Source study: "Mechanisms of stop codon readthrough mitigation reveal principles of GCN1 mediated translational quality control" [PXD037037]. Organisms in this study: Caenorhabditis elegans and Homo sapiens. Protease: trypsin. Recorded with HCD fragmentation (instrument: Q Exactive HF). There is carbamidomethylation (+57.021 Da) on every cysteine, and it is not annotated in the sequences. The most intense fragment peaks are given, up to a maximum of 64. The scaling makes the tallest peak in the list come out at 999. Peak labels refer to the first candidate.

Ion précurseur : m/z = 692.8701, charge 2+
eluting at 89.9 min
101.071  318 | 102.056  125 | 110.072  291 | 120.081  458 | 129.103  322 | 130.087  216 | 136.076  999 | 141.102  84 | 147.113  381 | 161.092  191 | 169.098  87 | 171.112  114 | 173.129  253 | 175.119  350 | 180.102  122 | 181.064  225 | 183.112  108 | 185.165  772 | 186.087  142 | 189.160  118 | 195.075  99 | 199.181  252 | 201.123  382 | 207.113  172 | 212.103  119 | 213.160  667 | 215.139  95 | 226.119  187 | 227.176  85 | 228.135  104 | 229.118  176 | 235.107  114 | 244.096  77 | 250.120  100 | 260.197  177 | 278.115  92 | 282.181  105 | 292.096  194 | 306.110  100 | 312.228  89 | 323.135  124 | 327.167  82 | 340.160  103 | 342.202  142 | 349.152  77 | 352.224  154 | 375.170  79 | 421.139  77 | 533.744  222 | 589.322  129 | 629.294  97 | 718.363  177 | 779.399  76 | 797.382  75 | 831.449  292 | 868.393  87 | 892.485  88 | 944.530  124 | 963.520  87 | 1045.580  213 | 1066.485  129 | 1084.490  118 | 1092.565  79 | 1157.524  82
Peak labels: 147.113 -> y1, 260.197 -> y2, 589.322 -> y5, 718.363 -> y6, 831.449 -> y7, 944.530 -> y8, 1045.580 -> y9, 212.103 -> b2, 340.160 -> b3, 129.103 -> y1-H2O, 130.087 -> y1-NH3, 195.075 -> b2-NH3, 323.135 -> b3-NH3, 779.399 -> b7-NH3, 101.071 -> immonium Q, 102.056 -> immonium E
Peptide call: NPQTIIEAEEIK
ID confidence: high, 99%
Competing matches: nothing close
Modifications: none
Chemical formula: C60H101N15O22
Precursor error: +0.8 ppm
Bonds covered: 8 of 11
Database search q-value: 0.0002